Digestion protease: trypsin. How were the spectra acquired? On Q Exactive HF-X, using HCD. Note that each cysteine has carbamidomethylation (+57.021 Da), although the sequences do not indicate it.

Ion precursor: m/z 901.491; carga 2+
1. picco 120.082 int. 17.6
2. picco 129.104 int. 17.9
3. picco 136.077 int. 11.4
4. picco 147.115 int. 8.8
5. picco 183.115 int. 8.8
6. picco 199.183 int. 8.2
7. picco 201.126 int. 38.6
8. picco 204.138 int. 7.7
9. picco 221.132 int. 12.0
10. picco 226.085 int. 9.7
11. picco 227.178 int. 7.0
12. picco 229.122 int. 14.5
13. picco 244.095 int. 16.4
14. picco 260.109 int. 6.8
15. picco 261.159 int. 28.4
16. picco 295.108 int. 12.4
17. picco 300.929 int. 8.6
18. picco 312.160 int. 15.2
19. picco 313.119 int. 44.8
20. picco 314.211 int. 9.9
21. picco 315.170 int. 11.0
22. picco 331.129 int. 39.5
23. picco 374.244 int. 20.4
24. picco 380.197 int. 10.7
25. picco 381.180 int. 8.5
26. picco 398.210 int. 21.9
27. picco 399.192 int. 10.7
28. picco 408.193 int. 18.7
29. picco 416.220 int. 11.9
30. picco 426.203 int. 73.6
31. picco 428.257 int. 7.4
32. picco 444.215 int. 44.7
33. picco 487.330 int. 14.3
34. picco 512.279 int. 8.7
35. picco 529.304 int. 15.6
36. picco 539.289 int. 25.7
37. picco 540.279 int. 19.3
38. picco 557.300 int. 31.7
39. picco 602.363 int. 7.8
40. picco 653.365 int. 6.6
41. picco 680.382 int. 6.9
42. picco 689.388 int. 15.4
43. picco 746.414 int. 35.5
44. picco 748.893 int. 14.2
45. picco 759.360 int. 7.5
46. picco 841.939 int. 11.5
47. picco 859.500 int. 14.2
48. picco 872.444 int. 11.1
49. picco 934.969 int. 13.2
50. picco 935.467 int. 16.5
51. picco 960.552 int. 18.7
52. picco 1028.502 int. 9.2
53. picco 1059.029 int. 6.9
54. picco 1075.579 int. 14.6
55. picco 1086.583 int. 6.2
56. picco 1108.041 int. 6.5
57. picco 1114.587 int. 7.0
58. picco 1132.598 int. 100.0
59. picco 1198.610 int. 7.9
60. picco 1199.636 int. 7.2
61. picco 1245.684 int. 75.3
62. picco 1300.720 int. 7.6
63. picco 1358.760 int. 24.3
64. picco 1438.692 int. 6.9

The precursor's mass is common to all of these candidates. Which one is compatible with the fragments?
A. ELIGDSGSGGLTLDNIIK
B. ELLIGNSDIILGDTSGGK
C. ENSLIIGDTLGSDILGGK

C.

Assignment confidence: 99%
Peak assignments:
147.115: y1
204.138: y2
261.159: y3
374.244: y4
487.330: y5
602.363: y6
689.388: y7
746.414: y8
859.500: y9
960.552: y10
1075.579: y11
1132.598: y12
1245.684: y13
1358.760: y14
244.095: b2
331.129: b3
444.215: b4
557.300: b5
129.104: y1-18
1114.587: y12-18
226.085: b2-18
313.119: b3-18
426.203: b4-18
539.289: b5-18
540.279: b5-17
653.365: b6-17
416.220: a4
529.304: a5
183.115: int. SL-18
199.183: int. LI-28
201.126: int. SL
227.178: int. LI
229.122: int. DI
314.211: int. SLI
315.170: int. NSL
428.257: int. NSLI